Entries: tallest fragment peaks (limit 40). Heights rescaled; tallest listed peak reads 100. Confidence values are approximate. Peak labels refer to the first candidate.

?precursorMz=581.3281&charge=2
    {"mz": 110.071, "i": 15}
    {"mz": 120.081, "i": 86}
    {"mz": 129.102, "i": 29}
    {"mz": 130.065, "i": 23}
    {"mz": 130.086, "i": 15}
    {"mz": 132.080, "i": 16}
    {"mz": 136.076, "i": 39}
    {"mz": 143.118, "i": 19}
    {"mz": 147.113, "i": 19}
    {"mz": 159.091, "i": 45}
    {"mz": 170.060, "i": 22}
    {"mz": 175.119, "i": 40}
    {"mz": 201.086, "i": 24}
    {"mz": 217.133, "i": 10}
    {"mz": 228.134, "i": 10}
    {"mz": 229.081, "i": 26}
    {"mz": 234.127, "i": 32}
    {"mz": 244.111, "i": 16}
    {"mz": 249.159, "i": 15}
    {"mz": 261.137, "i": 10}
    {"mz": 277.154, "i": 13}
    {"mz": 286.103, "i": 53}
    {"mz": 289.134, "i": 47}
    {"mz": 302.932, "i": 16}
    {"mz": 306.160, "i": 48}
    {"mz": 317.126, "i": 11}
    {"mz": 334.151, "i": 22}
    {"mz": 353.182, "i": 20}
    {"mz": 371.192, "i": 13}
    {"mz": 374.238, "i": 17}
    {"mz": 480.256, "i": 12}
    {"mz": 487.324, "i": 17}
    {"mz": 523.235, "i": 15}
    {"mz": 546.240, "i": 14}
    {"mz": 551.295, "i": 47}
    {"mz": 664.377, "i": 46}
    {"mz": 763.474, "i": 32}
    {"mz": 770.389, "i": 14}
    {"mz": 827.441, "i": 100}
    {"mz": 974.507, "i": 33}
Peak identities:
286.103	b3
136.076	Imm-Y
763.474	y6
129.102	y1-H2O
229.081	b2
201.086	a2
147.113	y1
487.324	y4
374.238	y3
130.086	y1-NH3
Proposed peptide: [Delta:H(2)C(2)]-SDGIYIINLK
Estimated confidence: medium
Observed mass: 1160.642 Da

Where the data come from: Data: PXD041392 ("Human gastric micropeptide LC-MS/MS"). Organism of origin: Homo sapiens. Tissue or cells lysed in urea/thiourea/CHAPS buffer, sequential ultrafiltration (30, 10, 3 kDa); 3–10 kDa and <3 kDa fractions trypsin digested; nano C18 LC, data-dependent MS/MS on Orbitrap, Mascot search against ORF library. Sample details: extract: 3-10 kDa ultrafiltration fraction. Digestion: trypsin. Tandem mass spectra were obtained on Orbitrap Fusion Lumos by means of HCD fragmentation.